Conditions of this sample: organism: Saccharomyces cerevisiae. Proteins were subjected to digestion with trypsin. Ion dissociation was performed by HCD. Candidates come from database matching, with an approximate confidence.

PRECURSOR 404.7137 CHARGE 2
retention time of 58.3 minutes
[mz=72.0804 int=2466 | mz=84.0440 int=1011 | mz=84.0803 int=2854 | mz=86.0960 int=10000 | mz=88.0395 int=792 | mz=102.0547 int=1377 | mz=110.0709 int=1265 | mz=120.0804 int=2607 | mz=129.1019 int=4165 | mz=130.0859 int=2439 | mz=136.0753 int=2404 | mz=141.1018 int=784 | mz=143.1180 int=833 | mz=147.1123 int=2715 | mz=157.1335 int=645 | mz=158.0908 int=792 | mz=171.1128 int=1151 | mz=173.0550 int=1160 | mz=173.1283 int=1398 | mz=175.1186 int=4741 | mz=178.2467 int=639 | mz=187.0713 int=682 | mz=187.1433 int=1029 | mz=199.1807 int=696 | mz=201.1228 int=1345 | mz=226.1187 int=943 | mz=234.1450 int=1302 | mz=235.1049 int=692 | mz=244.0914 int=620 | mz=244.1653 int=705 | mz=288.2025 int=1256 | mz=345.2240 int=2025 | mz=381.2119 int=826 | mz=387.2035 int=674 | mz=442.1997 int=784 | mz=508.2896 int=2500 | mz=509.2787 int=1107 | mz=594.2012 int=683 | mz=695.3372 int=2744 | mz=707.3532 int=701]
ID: IGEGAFSK
ID confidence: 99%
Monoisotopic mass: 807.4127 Da | Matched intensity: 53% | Bond coverage: 6 of 7 | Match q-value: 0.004 | Precursor neutral mass: 807.413 Da | Residues the ladder does not order: G4-A5
Assignments: 84.0440 -> immonium E-18, 84.0803 -> immonium K-17, 86.0960 -> immonium L/I, 102.0547 -> immonium E, 120.0804 -> immonium F, 129.1019 -> y1-18, 130.0859 -> y1-17, 143.1180 -> a2, 147.1123 -> y1, 171.1128 -> b2, 234.1450 -> y2, 244.0914 -> internal-GEG, 381.2119 -> y3, 509.2787 -> y5, 695.3372 -> y7